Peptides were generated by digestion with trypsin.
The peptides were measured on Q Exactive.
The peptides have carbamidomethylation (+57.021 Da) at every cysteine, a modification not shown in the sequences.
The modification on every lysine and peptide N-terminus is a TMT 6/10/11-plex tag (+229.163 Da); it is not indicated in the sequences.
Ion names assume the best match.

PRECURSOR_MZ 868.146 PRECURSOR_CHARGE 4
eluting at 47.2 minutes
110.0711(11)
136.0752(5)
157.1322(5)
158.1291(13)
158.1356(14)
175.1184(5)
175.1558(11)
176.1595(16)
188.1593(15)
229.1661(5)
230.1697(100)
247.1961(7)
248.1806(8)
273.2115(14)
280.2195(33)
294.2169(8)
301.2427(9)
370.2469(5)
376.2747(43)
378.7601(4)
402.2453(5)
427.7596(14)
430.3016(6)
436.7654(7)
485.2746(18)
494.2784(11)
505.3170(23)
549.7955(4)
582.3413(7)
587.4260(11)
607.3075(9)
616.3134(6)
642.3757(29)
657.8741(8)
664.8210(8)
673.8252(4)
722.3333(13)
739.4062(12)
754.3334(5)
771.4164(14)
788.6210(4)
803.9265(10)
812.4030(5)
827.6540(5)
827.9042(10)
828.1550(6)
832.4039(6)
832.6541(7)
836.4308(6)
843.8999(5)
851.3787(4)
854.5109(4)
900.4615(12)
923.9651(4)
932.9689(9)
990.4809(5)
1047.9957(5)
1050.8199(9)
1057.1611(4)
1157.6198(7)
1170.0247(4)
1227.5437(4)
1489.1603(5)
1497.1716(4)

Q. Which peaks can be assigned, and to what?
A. 376.2747 [y1]; 505.3170 [y2]; 642.3757 [y3]; 771.4164 [y4]; 900.4615 [y5]; 657.8741 [y7++]; 739.4062 [y8++]; 803.9265 [y9++]; 932.9689 [y11++]; 990.4809 [y12++]; 1047.9957 [y13++]; 1170.0247 [y15++]; 1227.5437 [y16++]; 587.4260 [b1]; 294.2169 [b1++]; 923.9651 [y11-H2O++]; 402.2453 [b3-H3PO4++]; 754.3334 [b9-H3PO4++]; 110.0711 [immonium H]; 136.0752 [immonium Y]; 230.1697 [cleaved tag]

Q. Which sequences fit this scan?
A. KM[Oxidation]S[Phospho]DDEDDDEEEYGKEEHEK
Confidence in the match: almost certain

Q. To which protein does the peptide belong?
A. Transcription elongation factor SPT6 (SUPT6H, Q7KZ85), residues 123 to 142.

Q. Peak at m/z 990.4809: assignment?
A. Ion y12++ is the peak at m/z 990.4809: the last 12 residues (DEEEYGKEEHEK), charge 2+.

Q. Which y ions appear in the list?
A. y1, y2, y3, y4, y5, y7, y8, y9, y11, y12, y13, y15 and y16.